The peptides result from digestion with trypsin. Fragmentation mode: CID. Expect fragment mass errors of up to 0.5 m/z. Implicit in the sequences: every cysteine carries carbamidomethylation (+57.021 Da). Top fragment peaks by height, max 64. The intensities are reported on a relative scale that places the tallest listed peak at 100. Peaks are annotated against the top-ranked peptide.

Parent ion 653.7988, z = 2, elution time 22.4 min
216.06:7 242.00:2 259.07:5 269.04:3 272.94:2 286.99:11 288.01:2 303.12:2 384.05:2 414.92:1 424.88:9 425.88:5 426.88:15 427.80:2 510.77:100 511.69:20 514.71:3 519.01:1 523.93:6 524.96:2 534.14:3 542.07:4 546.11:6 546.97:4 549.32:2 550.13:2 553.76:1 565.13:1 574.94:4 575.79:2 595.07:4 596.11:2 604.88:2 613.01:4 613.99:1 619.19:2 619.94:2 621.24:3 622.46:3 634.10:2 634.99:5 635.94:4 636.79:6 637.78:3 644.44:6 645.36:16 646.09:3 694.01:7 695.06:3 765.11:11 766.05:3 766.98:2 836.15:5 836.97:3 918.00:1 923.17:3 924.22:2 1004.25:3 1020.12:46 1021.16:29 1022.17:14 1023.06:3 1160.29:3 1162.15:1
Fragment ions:
mz,ion
534.14,y5
694.01,y6
765.11,y7
836.15,y8
923.17,y9
1020.12,y10
510.77,y10^2
546.11,y11^2
216.06,b3
286.99,b4
384.05,b5
542.07,b7
613.01,b8
1004.25,b11
1160.29,b13
269.04,b4-18
523.93,b7-18
595.07,b8-18
259.07,a4
524.96,b7-18 13C
613.99,b8 13C
695.06,y6 13C
766.05,y7 13C
836.97,y8 13C
924.22,y9 13C
1021.16,y10 13C
Sequences that fit:
* TGGAPSAACCAGVK | 0.99
Molecular formula: C51H87N17O19S2; Theoretical neutral mass: 1305.5806 Da; Share of listed intensity explained: 64%; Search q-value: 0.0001; Order not shown by the fragments: T1-G3, C10-A11, G12-V13